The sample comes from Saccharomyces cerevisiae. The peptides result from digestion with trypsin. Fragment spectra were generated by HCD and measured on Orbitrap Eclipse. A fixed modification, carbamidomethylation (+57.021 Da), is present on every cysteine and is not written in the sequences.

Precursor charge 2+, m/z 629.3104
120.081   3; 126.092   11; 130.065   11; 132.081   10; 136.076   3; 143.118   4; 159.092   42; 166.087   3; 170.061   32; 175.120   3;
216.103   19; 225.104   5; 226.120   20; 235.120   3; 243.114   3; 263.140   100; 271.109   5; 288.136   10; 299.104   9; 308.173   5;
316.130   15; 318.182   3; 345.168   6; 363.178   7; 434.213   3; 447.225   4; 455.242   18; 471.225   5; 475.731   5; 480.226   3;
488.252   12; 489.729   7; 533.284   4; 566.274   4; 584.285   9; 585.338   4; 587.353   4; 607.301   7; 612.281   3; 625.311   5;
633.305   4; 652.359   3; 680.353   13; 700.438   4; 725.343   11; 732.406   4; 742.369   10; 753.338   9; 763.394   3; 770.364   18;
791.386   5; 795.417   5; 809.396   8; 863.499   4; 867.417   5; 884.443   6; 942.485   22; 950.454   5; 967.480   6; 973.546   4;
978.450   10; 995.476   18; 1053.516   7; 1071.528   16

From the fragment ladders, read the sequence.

Precursor (2+) at m/z 629.3104: neutral mass 1256.606 Da.

Series: y; read from: C-terminus; start: water plus a proton (19.018):
y1 166.087: +147.069 = F
y2 263.140: +97.053 = P
y4 488.252: +225.112 = possibly P + Q (order not shown)
y5 625.311: +137.059 = H
y(n) 795.417: +170.106 = possibly A + V, or G + L/I (order not shown)
y(n) 942.485: +147.068 = F
y(n) 1071.528: +129.043 = E
Step from the final y ion to the whole peptide (MH+): 186.09 = W

b ions, from the N-terminus, starting at a proton (1.007):
b2 316.130: +315.123 = possibly E + W (order not shown)
b(n) 633.305: +317.175 = a gap, left open
b(n) 770.364: +137.059 = H
b(n) 867.417: +97.053 = P
b(n) 995.476: +128.059 = Q
Between the last b ion and the whole peptide (MH+ - H2O): 244.13 = possibly F + P, or L/I + M (order not shown)

Putting the steps together: WEF<gap 170.106>HPQPF. This is not a full sequence.

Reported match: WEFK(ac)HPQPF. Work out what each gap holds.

170.106 = K(ac) (calculated 170.106)
Calculated mass 1256.598 Da; observed 1256.606 Da.

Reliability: 0.99
Marked peaks: 120.08 is immonium F, 126.09 is immonium K(ac)-NH3, 143.12 is immonium K(ac), 159.09 is immonium W, 166.09 is y1, 226.12 is int PQ, 235.12 is int HP, 263.14 is y2, 288.14 is a2, 308.17 is int K(ac)H, 316.13 is b2, 318.18 is int FK(ac), 363.18 is int HPQ, 434.21 is b6++, 447.23 is int EFK(ac), 455.24 is int FK(ac)H, 471.23 is y4-NH3, 488.25 is y4, 489.73 is b7-NH3++, 533.28 is int K(ac)HPQ, 584.29 is int EFK(ac)H, 625.31 is y5, 633.31 is b4, 742.37 is a5, 753.34 is b5-NH3, 770.36 is b5, 795.42 is y6, 867.42 is b6, 942.49 is y7, 967.48 is a7, 978.45 is b7-NH3, 995.48 is b7, 1053.52 is y8-H2O, 1071.53 is y8